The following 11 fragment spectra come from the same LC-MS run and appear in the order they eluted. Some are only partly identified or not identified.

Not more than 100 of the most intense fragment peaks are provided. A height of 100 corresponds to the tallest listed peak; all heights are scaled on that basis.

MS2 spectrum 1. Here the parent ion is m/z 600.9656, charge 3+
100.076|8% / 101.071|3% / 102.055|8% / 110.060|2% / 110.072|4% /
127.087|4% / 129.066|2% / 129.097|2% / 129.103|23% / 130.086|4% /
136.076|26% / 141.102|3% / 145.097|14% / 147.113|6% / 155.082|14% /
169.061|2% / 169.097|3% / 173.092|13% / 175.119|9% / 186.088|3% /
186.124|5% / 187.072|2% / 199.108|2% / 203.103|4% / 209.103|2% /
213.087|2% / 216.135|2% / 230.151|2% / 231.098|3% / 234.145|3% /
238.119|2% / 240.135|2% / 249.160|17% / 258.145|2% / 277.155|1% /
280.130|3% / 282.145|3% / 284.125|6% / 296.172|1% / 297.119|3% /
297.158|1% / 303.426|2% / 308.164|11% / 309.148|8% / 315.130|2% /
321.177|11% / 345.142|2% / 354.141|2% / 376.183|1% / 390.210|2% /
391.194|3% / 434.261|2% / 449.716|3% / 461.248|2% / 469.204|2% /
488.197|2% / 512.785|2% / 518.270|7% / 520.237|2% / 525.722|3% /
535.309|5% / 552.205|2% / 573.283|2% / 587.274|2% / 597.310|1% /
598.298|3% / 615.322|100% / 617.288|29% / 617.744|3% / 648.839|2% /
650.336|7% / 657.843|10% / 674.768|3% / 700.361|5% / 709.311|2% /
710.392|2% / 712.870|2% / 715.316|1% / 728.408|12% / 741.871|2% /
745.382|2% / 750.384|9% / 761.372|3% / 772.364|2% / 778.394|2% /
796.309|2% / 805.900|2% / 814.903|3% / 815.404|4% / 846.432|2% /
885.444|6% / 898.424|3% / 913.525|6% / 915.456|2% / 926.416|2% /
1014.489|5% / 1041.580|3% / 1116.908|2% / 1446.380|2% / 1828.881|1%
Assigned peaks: 175.12 y_1 +R, 390.21 y_3 +TN, 461.25 y_4 +A, 518.27 y_5 +G, 615.32 y_6 +P, 308.16 y_6^2+, 728.41 y_7 +I, 913.53 y_8 +K[+57.0215], 1041.58 y_9 +Q, 657.84 y_12^2+ +GSE, 750.38 y_14^2+ +GQ, 814.90 y_15^2+ +E, 173.09 b_2 +AT, 597.31 y_6-18, 598.30 y_6-17, 710.39 y_7-18, 512.79 y_9-17^2+, 648.84 y_12-18^2+, 712.87 y_13-18^2+, 741.87 y_14-17^2+, 805.90 y_15-18^2+, 155.08 b_2-18, 284.13 b_3-18, 469.20 b_5-18, 145.10 a_2, 129.07 internal GA, 169.06 internal EG-18, 186.09 internal GQ, 187.07 internal EG, 203.10 internal TE-28, 213.09 internal TE-18, 231.10 internal TE, 297.12 internal EGQ-18, 315.13 internal EGQ, 345.14 internal SEQ, 101.07 Imm-Q, 102.06 Imm-E, 815.40 y_15^2+ iso1
Sequence: ATEGQGSEQK[+57.0215]IPGATNR (probable)
PTMs: carbamidomethylation on K10; Organism: Bos taurus

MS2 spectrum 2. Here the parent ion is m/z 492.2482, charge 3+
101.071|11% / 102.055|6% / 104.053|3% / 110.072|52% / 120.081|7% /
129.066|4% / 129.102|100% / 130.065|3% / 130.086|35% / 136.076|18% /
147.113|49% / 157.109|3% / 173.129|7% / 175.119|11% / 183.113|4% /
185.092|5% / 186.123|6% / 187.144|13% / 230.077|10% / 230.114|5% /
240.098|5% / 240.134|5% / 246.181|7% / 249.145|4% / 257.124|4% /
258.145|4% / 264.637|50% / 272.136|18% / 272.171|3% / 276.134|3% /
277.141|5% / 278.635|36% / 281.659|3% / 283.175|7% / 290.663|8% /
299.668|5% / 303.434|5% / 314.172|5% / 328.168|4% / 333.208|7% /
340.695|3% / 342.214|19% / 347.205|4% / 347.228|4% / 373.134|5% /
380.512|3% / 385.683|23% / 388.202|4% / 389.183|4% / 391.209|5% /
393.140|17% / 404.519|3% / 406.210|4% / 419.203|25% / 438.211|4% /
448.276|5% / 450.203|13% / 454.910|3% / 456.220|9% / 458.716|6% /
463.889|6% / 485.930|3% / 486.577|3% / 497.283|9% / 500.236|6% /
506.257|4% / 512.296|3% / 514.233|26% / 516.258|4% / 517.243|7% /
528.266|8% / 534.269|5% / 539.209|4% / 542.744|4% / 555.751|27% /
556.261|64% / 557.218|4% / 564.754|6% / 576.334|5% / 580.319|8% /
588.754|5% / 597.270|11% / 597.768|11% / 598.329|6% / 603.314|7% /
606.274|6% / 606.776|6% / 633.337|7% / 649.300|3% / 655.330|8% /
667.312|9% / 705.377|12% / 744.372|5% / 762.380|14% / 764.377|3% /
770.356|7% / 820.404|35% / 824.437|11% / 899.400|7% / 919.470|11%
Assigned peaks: 147.11 y_1 +K, 246.18 y_2 +V, 347.23 y_3 +T, 448.28 y_4 +T, 576.33 y_5 +Q, 705.38 y_6 +E, 820.40 y_7 +D, 919.47 y_8 +V, 272.14 b_2 +RD, 419.20 b_3 +F, 556.26 b_4 +H, 278.64 b_4^2+, 655.33 b_5 +V, 328.17 b_5^2+, 770.36 b_6 +D, 385.68 b_6^2+, 899.40 b_7 +E, 450.20 b_7^2+, 514.23 b_8^2+ +Q, 564.75 b_9^2+ +T, 129.10 y_1-18, 130.09 y_1-17, 555.75 b_9-18^2+, 606.27 b_10-18^2+, 391.21 a_3, 528.27 a_4, 230.11 internal QT, 373.13 internal DEQ, 101.07 Imm-Q, 102.06 Imm-E, 110.07 Imm-H, 120.08 Imm-F, 606.78 b_10-18^2+ iso1
Sequence: RDFHVDEQTTVK (secure)
PTMs: none; Organism: Bos taurus

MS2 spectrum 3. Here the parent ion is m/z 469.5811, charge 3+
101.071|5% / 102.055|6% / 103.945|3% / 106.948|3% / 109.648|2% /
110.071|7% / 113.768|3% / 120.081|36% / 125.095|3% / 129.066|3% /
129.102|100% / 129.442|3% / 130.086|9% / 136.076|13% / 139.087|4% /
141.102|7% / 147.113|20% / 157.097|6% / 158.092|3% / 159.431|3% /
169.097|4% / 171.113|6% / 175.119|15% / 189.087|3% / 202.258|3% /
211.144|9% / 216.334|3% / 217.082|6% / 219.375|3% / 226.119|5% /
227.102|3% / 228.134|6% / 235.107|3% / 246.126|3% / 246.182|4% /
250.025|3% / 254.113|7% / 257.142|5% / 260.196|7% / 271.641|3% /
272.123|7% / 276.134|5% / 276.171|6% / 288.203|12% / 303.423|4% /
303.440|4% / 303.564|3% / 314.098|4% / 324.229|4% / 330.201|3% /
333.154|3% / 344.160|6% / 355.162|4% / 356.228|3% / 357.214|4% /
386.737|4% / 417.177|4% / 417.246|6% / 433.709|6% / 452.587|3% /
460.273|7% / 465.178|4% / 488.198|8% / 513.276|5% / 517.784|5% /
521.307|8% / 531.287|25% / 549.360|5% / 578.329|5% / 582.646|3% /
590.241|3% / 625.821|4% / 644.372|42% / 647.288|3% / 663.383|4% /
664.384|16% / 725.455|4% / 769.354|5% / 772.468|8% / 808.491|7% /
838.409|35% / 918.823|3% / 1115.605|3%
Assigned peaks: 175.12 y_1 +R, 288.20 y_2 +L, 417.25 y_3 +E, 531.29 y_4 +N, 644.37 y_5 +L, 772.47 y_6 +K, 386.74 y_6^2+, 460.27 y_7^2+ +F, 517.78 y_8^2+ +D, 625.82 y_10^2+ +DT, 157.10 b_1 +[+27.9949]-K, 272.12 b_2 +D, 488.20 b_4 +TD, 158.09 y_1-17, 513.28 y_4-18, 257.14 y_4-18^2+, 254.11 b_2-18, 355.16 b_3-18, 129.10 a_1, 189.09 internal DT-28, 217.08 internal DT, 228.13 internal LN, 276.17 internal FK, 356.23 internal KLN, 102.06 Imm-E, 120.08 Imm-F
Sequence: [+27.9949]-KDTDFKLNELR (uncertain); or K[+27.9949]DTDFKLNELR (outside chance)
The site of the modification is ambiguous.
Organism: Bos taurus

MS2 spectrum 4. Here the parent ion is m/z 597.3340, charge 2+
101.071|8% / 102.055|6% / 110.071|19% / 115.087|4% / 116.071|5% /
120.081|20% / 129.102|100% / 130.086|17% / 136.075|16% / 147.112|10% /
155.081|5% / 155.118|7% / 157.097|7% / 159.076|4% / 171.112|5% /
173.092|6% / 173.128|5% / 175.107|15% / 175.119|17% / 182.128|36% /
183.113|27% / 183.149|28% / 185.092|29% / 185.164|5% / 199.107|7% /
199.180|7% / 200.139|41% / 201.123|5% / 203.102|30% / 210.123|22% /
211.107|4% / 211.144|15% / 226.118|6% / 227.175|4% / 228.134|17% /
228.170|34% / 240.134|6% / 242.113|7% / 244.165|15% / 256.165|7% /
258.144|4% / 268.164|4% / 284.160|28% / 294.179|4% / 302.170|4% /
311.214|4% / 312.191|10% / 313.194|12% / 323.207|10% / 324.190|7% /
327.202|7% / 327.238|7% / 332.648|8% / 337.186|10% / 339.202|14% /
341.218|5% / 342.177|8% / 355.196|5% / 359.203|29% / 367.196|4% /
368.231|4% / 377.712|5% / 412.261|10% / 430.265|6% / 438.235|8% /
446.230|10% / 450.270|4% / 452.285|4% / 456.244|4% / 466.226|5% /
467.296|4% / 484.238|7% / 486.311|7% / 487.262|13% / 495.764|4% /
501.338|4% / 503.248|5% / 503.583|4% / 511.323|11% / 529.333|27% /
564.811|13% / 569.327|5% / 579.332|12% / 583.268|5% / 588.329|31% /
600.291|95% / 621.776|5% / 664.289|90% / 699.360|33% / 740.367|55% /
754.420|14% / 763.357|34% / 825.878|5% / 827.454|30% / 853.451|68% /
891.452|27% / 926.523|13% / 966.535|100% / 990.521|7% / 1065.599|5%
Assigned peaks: 175.12 y_1 +R, 359.20 y_3 +PS, 487.26 y_4 +Q, 740.37 y_7 +N[-17.0265]GV, 853.45 y_8 +L, 966.54 y_9 +L, 1065.60 y_10 +V, 228.13 b_2 +QV, 341.22 b_3 +L, 342.18 y_3-17, 210.12 b_2-18, 211.11 b_2-17, 323.21 b_3-18, 324.19 b_3-17, 101.07 a_1, 200.14 a_2, 588.33 parent-18^2+, 367.20 internal LN[-17.0265]GV
Sequence: QVLLN[-17.0265]GVQPSR (favoured)

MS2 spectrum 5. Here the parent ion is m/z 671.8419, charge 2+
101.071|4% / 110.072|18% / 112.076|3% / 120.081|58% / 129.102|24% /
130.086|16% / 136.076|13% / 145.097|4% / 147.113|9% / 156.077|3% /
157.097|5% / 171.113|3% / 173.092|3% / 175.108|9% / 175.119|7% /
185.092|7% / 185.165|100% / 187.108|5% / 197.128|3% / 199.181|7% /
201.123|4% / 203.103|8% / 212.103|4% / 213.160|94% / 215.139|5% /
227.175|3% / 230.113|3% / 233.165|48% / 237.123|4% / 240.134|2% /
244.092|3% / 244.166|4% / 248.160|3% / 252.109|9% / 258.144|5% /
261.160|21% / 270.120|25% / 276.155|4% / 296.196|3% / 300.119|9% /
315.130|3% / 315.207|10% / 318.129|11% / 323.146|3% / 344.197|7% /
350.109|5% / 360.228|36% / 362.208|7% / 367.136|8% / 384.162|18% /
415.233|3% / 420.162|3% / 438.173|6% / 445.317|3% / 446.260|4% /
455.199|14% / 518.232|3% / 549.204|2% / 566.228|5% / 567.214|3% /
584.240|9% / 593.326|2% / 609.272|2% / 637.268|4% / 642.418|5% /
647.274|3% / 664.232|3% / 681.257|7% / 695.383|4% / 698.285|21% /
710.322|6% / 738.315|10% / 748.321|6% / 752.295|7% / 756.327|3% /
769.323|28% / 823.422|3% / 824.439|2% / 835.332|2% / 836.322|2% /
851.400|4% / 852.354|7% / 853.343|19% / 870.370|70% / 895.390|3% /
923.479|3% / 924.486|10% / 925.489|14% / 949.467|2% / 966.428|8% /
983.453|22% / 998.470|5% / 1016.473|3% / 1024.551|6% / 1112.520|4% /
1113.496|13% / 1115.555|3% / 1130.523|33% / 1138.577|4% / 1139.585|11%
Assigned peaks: 270.12 y_2 +HN, 384.16 y_3 +N, 455.20 y_4 +A, 584.24 y_5 +E, 698.29 y_6 +N, 769.32 y_7 +A, 870.37 y_8 +T, 983.45 y_9 +I, 1130.52 y_10 +F, 213.16 b_2 +VI, 360.23 b_3 +F, 252.11 y_2-18, 367.14 y_3-17, 438.17 y_4-17, 566.23 y_5-18, 567.21 y_5-17, 681.26 y_6-17, 752.30 y_7-17, 852.35 y_8-18, 853.34 y_8-17, 966.43 y_9-17, 1112.52 y_10-18, 1113.50 y_10-17, 185.17 a_2, 145.10 internal TA-28, 173.09 internal TA, 197.13 internal IT-18, 215.14 internal IT, 233.17 internal IF-28, 244.09 internal NE, 261.16 internal IF, 315.13 internal ANE, 323.15 internal ANH, 344.20 internal FIT-18, 362.21 internal FIT, 110.07 Imm-H, 120.08 Imm-F
Sequence: VIFITANEANHN (secure)
PTMs: none; Organism: Bos taurus

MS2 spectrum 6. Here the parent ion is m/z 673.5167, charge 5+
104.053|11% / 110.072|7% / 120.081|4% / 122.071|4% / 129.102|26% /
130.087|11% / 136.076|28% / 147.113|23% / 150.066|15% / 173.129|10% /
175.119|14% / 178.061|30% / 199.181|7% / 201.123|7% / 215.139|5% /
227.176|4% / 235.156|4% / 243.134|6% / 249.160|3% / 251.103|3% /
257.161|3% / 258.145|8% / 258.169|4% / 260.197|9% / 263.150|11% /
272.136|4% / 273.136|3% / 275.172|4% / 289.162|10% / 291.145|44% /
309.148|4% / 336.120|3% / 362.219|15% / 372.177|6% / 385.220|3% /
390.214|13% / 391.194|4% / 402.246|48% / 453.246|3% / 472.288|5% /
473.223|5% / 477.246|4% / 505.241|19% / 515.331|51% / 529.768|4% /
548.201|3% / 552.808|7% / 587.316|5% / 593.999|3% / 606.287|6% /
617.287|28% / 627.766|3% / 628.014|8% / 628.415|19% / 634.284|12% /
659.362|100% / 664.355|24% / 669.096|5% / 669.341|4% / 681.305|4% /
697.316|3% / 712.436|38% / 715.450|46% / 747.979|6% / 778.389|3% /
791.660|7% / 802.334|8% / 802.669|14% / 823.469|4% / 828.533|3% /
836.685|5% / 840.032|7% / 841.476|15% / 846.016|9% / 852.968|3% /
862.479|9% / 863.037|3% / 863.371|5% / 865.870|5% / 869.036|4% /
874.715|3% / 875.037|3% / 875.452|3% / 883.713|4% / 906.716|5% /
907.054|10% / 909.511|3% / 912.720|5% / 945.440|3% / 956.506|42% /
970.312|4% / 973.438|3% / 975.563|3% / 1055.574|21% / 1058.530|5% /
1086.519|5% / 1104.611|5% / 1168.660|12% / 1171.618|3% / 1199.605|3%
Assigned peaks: 175.12 y_1 +R, 289.16 y_2 +N, 402.25 y_3 +L, 515.33 y_4 +I, 258.17 y_4^2+, 628.42 y_5 +L, 715.45 y_6 +S, 828.53 y_7 +L, 258.15 b_3 +VGT, 791.66 b_19^3+, 846.02 b_20^3+ +Y, 912.72 b_22^3+ +LS, 272.14 y_2-17, 385.22 y_3-17, 129.10 a_2, 104.05 Imm-M, 136.08 Imm-Y
Sequence: VGTRC[+119.0041]C[+57.0215]TKPESERM[+15.9949]PC[+57.0215]TEDYLSLILNR (outside chance)

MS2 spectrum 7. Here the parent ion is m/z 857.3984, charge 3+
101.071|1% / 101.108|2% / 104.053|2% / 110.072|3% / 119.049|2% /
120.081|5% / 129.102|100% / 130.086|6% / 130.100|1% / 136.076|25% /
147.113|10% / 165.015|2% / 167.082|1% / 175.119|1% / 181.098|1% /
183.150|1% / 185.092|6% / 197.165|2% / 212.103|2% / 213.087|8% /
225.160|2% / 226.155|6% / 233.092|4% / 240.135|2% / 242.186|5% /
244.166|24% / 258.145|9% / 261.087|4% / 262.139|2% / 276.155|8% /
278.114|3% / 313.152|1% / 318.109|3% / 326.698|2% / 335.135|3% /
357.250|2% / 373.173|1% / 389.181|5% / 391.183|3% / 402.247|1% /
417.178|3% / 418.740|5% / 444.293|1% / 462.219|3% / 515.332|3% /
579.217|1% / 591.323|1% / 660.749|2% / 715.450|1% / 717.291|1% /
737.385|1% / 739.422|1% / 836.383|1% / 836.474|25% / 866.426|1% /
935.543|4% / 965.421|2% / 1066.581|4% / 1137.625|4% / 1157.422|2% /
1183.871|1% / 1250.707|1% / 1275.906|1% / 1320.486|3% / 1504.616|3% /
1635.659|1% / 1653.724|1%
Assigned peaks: no ion series assigned
Sequence: no confident match

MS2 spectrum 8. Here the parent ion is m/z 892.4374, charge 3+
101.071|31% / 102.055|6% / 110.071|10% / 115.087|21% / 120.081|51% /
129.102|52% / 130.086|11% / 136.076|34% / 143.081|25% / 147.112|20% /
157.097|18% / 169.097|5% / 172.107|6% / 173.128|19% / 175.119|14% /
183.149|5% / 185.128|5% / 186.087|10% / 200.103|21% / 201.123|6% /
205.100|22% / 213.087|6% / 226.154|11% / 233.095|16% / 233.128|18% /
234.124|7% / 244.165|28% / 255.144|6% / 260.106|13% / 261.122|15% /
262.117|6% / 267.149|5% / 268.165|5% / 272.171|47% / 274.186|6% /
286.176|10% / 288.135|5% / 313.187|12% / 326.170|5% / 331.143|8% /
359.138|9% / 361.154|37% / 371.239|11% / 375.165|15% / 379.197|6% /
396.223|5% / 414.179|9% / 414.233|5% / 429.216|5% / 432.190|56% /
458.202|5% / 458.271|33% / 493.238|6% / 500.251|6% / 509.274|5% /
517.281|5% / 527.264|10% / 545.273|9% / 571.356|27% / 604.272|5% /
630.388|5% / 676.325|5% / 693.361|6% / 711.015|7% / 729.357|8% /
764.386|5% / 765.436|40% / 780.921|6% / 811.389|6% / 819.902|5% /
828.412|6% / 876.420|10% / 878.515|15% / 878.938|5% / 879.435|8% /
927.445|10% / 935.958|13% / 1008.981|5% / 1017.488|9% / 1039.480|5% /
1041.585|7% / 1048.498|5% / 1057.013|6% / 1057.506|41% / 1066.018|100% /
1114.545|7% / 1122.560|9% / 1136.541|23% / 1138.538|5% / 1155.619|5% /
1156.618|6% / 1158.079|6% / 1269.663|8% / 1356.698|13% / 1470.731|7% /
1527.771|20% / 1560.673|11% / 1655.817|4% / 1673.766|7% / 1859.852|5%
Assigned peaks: 175.12 y_1 +R, 272.17 y_2 +P, 371.24 y_3 +V, 458.27 y_4 +S, 571.36 y_5 +L, 765.44 y_6 +H[+57.0215], 878.52 y_7 +L, 1041.59 y_8 +Y, 1155.62 y_9 +N, 1269.66 y_10 +N, 1356.70 y_11 +S, 1470.73 y_12 +N, 1527.77 y_13 +G, 764.39 y_13^2+, 1655.82 y_14 +Q, 828.41 y_14^2+, 878.94 y_15^2+ +T, 935.96 y_16^2+ +N, 1017.49 y_17^2+ +Y, 1066.02 y_18^2+ +P, 1122.56 y_19^2+ +L, 1158.08 y_20^2+ +A, 233.10 b_2 +TM, 361.15 b_3 +Q, 432.19 b_4 +A, 545.27 b_5 +L, 255.14 y_2-17, 819.90 y_14-17^2+, 927.45 y_16-17^2+, 1008.98 y_17-17^2+, 1057.01 y_18-18^2+, 1057.51 y_18-17^2+, 414.18 b_4-18, 527.26 b_5-18, 205.10 a_2, 517.28 a_5, 172.11 internal QA-28, 173.13 internal LS-28, 185.13 internal AL, 186.09 internal QG, 200.10 internal QA, 201.12 internal LS, 233.13 internal PY-28, 260.11 internal MQ, 261.12 internal PY, 313.19 internal QAL, 331.14 internal MQA, 375.17 internal PYN, 604.27 internal PYNTQ, 101.07 Imm-Q, 110.07 Imm-H, 136.08 Imm-Y, 879.44 y_15^2+ iso1, 1156.62 y_9 iso1
Sequence: TMQALPYNTQGNSNNYLH[+57.0215]LSVPR (probable)
PTMs: carbamidomethylation on H18; Organism: Bos taurus

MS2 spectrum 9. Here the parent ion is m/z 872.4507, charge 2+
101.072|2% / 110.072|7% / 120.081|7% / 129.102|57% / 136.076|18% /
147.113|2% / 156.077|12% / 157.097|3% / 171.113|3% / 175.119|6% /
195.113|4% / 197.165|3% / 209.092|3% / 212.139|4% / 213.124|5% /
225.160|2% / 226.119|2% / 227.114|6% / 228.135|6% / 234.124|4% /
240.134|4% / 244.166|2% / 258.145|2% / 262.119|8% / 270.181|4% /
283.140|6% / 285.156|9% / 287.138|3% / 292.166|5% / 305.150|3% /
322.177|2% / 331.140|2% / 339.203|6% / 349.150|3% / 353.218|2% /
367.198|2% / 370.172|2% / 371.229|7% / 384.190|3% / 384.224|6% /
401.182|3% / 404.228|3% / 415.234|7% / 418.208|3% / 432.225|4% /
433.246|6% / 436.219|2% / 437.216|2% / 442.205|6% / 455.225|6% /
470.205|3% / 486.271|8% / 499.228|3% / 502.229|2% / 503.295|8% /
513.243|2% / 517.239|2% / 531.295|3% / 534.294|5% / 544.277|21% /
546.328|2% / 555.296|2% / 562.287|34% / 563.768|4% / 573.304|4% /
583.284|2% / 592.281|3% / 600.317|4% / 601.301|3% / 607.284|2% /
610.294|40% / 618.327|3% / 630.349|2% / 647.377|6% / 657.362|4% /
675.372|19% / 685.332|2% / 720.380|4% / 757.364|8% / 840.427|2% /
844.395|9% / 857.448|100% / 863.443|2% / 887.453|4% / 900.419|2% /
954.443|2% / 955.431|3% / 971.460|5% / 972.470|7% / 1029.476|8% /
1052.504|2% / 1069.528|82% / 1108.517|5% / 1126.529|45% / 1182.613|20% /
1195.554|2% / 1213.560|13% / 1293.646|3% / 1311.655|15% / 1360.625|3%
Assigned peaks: 175.12 y_1 +R, 503.30 y_4 +SIQ, 857.45 y_7 +PQE, 972.47 y_8 +D, 1069.53 y_9 +P, 1182.61 y_10 +L, 1311.66 y_11 +E, 720.38 y_12^2+ +K, 305.15 b_2 +[+27.9949]-LY, 433.25 b_3 +K, 562.29 b_4 +E, 675.37 b_5 +L, 887.45 b_7 +PD, 486.27 y_4-17, 840.43 y_7-17, 1052.50 y_9-17, 1293.65 y_11-18, 287.14 b_2-18, 415.23 b_3-18, 544.28 b_4-18, 657.36 b_5-18, 534.29 a_4, 647.38 a_5, 863.44 parent-18^2+, 226.12 internal PQ, 240.13 internal KE-18, 258.15 internal KE, 292.17 internal YK, 353.22 internal KEL-18, 371.23 internal KEL, 101.07 Imm-Q, 136.08 Imm-Y
Sequence: [+27.9949]-LYKELPDPQESIQR (favoured)

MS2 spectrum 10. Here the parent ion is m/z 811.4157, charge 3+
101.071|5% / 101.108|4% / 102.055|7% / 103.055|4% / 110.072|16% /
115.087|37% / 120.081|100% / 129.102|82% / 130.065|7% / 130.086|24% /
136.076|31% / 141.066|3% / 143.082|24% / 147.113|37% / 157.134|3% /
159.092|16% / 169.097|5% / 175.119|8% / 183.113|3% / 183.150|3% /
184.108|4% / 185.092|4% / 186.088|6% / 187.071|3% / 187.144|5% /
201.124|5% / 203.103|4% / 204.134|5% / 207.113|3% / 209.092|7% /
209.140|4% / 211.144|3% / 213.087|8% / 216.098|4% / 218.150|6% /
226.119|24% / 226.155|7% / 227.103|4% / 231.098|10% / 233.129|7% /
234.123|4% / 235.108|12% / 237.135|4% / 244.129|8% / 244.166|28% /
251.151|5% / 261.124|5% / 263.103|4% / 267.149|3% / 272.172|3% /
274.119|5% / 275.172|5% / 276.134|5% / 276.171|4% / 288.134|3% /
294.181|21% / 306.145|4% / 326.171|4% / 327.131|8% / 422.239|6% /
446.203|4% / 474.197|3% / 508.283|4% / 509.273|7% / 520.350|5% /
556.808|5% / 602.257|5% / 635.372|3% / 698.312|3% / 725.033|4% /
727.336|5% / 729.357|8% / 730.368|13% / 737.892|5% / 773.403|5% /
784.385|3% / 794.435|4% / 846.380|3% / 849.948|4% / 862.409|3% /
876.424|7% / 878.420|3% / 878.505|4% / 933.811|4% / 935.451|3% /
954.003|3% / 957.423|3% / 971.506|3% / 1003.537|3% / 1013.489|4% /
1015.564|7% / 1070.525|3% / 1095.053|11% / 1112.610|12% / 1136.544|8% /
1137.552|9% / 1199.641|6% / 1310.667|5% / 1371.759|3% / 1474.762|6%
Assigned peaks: 147.11 y_1 +K, 294.18 y_2 +F, 204.13 y_3^2+ +L, 520.35 y_4 +L, 635.37 y_5 +D, 878.51 y_7 +GK[+58.0055], 1015.56 y_8 +H, 508.28 y_8^2+, 1112.61 y_9 +P, 556.81 y_9^2+, 1199.64 y_10 +S, 1474.76 y_12 +FQ, 737.89 y_12^2+, 794.44 y_13^2+ +L, 1095.05 y_18^2+, 730.37 y_18^3+, 244.13 b_2 +DK, 1013.49 b_17^2+, 129.10 y_1-18, 130.09 y_1-17, 276.17 y_2-18, 1310.67 y_11-17, 849.95 y_14-17^2+, 226.12 b_2-18, 227.10 b_2-17, 327.13 internal PDN, 474.20 internal PDNF, 602.26 internal PDNFQ, 101.07 Imm-Q, 101.11 Imm-K, 110.07 Imm-H, 120.08 Imm-F
Sequence: DKPDNFQLFQSPHGK[+58.0055]DLLFK (favoured)

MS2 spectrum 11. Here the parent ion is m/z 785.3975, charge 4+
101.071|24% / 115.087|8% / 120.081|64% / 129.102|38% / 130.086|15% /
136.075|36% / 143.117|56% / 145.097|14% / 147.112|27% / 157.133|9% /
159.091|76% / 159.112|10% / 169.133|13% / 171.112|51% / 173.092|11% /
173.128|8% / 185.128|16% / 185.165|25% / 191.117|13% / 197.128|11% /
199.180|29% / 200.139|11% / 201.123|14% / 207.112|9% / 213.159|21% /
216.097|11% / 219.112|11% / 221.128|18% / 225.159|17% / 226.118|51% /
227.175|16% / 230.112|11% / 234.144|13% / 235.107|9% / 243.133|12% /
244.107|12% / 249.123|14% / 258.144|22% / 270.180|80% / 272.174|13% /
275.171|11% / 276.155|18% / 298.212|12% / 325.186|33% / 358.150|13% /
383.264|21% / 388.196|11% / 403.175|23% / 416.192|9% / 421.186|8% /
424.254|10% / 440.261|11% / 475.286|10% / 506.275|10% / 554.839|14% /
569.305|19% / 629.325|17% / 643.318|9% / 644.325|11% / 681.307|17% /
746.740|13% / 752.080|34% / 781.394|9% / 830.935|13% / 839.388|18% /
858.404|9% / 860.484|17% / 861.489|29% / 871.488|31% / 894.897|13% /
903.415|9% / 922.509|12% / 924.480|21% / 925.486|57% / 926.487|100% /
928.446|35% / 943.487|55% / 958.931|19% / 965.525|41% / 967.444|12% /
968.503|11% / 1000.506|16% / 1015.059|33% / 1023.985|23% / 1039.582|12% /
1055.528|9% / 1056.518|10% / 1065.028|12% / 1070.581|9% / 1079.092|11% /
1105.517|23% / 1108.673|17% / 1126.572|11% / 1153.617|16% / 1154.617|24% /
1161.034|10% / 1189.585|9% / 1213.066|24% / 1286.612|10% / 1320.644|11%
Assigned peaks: 506.28 y_4, 968.50 y_8, 1055.53 y_9 +S, 1126.57 y_10 +A, 1320.64 y_11 +H[+57.0215], 781.39 y_13^2+ +QI, 830.94 y_14^2+ +V, 943.49 y_16^2+ +PQ, 629.33 y_16^3+, 1000.51 y_17^2+ +N, 1065.03 y_18^2+ +E, 235.11 b_2 +FS, 421.19 b_3 +W, 1056.52 y_18-17^2+, 403.18 b_3-18, 207.11 a_2, 101.07 Imm-Q, 120.08 Imm-F, 159.09 Imm-W
Sequence: FSWIEVTFENPQVQIH[+57.0215]ASPEHVVMTR (uncertain)

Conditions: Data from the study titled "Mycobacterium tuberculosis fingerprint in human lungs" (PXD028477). The study's record names Homo sapiens and Mycobacterium tuberculosis H37Rv. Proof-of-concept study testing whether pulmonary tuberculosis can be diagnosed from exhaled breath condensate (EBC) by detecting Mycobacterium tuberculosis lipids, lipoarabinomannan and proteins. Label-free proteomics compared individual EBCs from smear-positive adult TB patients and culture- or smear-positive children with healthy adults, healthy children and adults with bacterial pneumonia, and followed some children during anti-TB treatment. Recorded for this sample: material: exhaled breath condensate; extract: total protein, trypsin digest. Proteins were digested with trypsin. Measurements were performed with Q Exactive HF-X as the instrument.